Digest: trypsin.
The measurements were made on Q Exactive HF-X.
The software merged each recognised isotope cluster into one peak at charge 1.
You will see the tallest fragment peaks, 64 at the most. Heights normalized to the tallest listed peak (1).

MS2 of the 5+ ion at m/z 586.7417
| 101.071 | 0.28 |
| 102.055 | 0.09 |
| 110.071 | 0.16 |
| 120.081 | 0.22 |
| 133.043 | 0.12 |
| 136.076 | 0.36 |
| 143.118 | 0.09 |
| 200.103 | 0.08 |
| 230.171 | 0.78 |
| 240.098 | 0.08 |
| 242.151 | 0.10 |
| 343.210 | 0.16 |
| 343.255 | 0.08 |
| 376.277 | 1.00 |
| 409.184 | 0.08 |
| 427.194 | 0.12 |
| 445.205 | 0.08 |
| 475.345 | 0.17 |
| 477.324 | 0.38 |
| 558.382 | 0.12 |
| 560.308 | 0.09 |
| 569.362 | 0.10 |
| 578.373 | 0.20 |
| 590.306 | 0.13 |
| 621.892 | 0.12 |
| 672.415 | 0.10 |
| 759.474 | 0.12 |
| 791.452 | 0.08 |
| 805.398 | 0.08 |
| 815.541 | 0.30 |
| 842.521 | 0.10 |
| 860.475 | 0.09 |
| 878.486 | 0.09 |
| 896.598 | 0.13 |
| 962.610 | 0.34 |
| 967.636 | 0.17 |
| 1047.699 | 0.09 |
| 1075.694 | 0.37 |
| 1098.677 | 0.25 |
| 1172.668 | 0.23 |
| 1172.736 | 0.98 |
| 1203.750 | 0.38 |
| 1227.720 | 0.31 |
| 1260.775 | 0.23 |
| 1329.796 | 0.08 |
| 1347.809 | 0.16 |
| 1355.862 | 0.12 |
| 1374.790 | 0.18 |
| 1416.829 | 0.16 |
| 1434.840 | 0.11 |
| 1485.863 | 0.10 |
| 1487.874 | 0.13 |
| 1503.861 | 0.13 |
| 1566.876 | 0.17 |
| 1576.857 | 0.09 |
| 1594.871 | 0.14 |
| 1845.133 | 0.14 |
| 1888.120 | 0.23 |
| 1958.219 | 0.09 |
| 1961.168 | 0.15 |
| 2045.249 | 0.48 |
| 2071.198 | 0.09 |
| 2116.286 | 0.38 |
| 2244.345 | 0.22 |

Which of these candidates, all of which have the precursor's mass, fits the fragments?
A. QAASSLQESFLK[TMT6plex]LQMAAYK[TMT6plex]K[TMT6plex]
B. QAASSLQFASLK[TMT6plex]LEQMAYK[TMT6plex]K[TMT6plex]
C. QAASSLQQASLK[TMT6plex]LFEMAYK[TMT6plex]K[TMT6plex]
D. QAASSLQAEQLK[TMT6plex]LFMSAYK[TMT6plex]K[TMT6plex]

C fits best. Count the b and y ions that match: 6 for A, 7 for B, 14 for C and 6 for D.

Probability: 99%
Annotated peaks:
- a1, 101.07
- imm E, 102.06
- imm F, 120.08
- imm Y, 136.08
- b2, 200.10
- intact tag, 230.17
- y1, 376.28
- b5-H2O, 427.19
- b5, 445.21
- internal SLK[TMT6plex], 558.38
- y3, 896.60
- y4, 967.64
- y5, 1098.68
- y6, 1227.72
- y7, 1374.79
- y8, 1487.87
- y9, 1845.13
- y10, 1958.22
- y11, 2045.25
- y12, 2116.29
- y13, 2244.35